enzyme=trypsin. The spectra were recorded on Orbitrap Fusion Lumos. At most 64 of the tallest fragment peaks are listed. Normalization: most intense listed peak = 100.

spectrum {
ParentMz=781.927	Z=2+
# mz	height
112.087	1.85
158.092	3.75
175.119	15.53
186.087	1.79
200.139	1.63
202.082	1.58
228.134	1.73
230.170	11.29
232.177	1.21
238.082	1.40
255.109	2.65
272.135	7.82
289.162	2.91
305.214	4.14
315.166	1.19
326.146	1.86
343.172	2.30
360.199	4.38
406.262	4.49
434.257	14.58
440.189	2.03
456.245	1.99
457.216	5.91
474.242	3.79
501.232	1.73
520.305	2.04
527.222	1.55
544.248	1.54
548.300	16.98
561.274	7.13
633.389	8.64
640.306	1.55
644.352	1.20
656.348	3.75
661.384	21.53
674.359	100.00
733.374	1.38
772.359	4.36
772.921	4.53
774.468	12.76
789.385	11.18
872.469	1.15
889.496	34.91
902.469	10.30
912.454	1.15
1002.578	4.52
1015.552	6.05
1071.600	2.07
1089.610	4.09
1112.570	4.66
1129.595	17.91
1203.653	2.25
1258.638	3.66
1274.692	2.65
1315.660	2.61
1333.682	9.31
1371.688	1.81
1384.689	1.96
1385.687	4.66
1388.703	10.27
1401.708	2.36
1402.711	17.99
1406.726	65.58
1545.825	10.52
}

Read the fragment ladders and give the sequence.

Precursor m/z 781.927, charge 2+, neutral mass 1561.839 Da.

y fragments, read from the C-terminus, starting with one water and one proton (19.018):
y1 175.119: +156.101 = R
y2 289.162: +114.043 = N
y3 360.199: +71.037 = A
y4 474.242: +114.043 = N
y5 561.274: +87.032 = S
y6 674.359: +113.085 = L/I
y7 789.385: +115.026 = D
y8 902.469: +113.084 = L/I
y9 1015.552: +113.083 = L/I
y10 1129.595: +114.043 = N
Mass difference, last y ion to MH+: 433.25 = E with the terminal +304.21

Stepping through the b ions from the N-terminus, beginning from a proton (1.007):
b1 434.257: +433.250 = E with the terminal +304.21
b2 548.300: +114.043 = N
b3 661.384: +113.084 = L/I
b4 774.468: +113.084 = L/I
b5 889.496: +115.028 = D
b6 1002.578: +113.082 = L/I
b7 1089.610: +87.032 = S
b8 1203.653: +114.043 = N
b9 1274.692: +71.039 = A
Step from the final b ion to the whole peptide (MH+ - H2O): 270.14 = a gap (could be N + R, in either order)

Match = [TMTpro]-ENIIDLSNANR, mass (calc.) = 1561.838 Da. Telling L from I takes more than these masses.

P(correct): 99%
What each peak is: {"y1": 175.119, "y2": 289.162, "y3": 360.199, "y4": 474.242, "y5": 561.274, "y6": 674.359, "y7": 789.385, "y8": 902.469, "y9": 1015.552, "y10": 1129.595, "b1": 434.257, "b2": 548.300, "b3": 661.384, "b4": 774.468, "b5": 889.496, "b6": 1002.578, "b7": 1089.610, "b8": 1203.653, "b9": 1274.692, "y1-NH3": 158.092, "y2-NH3": 272.135, "y3-NH3": 343.172, "y4-NH3": 457.216, "y5-NH3": 544.248, "y6-H2O": 656.348, "y7-NH3": 772.359, "y10-NH3": 1112.570, "b3-NH3": 644.352, "b5-NH3": 872.469, "b7-H2O": 1071.600, "a1": 406.262, "a2": 520.305, "a3": 633.389, "p-H2O^2": 772.921, "NA internal": 186.087, "NI-CO internal": 200.139, "SN internal": 202.082, "NI internal": 228.134, "LSN internal": 315.166, "NIID internal": 456.245, "R-NH3 immonium": 112.087, "tag ion": 305.214}